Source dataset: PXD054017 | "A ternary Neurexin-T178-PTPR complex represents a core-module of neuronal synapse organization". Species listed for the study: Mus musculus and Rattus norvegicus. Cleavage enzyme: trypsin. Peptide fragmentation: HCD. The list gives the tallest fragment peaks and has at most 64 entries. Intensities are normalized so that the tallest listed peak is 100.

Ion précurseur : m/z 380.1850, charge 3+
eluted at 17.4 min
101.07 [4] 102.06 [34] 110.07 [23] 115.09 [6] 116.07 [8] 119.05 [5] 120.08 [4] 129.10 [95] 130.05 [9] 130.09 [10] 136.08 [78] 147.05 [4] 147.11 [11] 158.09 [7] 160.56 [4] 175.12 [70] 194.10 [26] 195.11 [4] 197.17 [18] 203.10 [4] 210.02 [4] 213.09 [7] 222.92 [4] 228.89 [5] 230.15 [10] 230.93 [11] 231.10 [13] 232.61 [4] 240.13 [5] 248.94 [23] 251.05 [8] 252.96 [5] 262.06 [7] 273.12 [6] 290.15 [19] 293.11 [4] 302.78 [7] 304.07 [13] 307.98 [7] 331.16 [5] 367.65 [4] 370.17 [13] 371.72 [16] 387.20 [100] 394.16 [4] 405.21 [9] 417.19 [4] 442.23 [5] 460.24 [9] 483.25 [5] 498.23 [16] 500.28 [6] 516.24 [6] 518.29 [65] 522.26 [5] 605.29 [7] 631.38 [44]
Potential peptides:
1. TKTEYEPDR - near certain, 98%
Elemental formula: C48H75N13O19
Precursor error: +2.6 ppm
Neutral mass: 1137.533 Da
Order not fixed by the main ion series: T1-K2, T3-E4
Fragment assignments: imm. E (102.06), imm. Y (136.08), y1-NH3 (158.09), y1 (175.12), y3^2 (194.10), int TE-CO (203.10), int PD (213.09), b2 (230.15), int TE (231.10), y2-NH3 (273.12), y2 (290.15), int EY (293.11), y3-NH3 (370.17), y3 (387.20), int TEY (394.16), b4-H2O (442.23), b4 (460.24), y4-H2O (498.23), y4 (516.24), int KTEY (522.26), b5-H2O (605.29)